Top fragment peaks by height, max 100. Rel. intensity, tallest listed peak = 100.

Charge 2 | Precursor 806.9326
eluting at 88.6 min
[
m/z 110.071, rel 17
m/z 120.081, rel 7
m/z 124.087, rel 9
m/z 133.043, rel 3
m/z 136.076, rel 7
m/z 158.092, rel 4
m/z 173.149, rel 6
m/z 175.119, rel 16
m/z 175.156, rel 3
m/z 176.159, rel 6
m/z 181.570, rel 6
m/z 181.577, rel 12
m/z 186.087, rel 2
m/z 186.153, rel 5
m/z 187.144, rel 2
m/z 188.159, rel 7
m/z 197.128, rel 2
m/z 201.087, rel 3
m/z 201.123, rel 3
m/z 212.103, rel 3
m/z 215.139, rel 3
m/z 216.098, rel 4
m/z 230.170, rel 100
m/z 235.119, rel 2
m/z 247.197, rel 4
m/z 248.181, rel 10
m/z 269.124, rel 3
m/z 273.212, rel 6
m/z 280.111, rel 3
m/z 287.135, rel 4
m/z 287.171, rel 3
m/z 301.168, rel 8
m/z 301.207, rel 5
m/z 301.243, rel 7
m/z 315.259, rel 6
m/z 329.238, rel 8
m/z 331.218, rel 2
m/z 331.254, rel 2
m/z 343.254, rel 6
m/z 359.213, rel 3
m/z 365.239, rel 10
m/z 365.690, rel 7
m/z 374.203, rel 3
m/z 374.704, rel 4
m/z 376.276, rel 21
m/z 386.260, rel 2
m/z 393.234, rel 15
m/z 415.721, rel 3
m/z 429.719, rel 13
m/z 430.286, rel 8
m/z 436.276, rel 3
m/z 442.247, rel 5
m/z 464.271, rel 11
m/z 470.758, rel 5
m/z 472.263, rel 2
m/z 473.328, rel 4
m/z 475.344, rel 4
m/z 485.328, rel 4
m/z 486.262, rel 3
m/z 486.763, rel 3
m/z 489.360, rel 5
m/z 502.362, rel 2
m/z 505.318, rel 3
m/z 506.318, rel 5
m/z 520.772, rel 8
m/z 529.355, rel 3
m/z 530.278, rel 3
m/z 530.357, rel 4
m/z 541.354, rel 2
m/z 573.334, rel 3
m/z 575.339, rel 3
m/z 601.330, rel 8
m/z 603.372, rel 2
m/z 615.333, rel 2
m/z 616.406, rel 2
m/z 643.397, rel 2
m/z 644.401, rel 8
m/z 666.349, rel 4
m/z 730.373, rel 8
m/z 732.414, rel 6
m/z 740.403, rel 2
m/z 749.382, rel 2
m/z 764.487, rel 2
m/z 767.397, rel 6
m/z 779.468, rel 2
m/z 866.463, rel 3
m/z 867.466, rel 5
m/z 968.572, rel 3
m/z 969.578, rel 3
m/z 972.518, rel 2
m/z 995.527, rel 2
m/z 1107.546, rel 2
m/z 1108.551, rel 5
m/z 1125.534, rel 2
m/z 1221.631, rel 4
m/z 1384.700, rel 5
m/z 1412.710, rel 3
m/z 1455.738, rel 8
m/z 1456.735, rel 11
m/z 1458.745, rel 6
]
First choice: [+229.1629]-YLC[+57.0215]TVQTTLER (confidence 98%)
Mods: a TMT 6/10/11-plex tag on the N-terminus and carbamidomethylation on C3
Elemental formula: C67[13C]4H118N17[15N]O22S
Monoisotopic mass: 1611.8493 Da
Mass error: +0.8 ppm
Share of listed intensity explained: 36%
Bonds covered: 6 of 10
Protein match: Contactin-6 (Cntn6, Q9JMB8)
Residues: 575-585
Species: Mus musculus
Order not fixed by the main ion series: Q6-E10
What each peak is:
y1	175.119
y6++	374.203
y9	1107.546
b1	393.234
b2	506.318
b3	666.349
b4	767.397
b5	866.463
y1-NH3	158.092
y2-NH3	287.135
y5-H2O	601.330
y5-H2O++	301.168
y6-NH3	730.373
y6-NH3++	365.690
b4-H2O	749.382
a1	365.239
imm. C(cam)	133.043
imm. Y	136.076
tag ion	230.170

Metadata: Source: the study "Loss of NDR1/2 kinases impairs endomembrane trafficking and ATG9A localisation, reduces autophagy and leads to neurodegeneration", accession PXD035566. The sample material stems from Mus musculus. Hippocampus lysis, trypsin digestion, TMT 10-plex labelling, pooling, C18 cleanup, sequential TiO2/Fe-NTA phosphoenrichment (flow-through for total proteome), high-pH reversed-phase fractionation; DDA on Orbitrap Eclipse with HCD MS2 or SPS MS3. Sample conditions: strain: C57BL/6J background; material: hippocampus; time: postnatal day 20; extract: total proteome (phospho-enrichment flow-through), high-pH reversed-phase fraction; tmt mix: 5 control and 5 Ndr1/2 double knockout hippocampi; fraction: high-pH fraction 4. Cleavage enzyme: trypsin. Recorded with HCD fragmentation (instrument: Orbitrap Eclipse).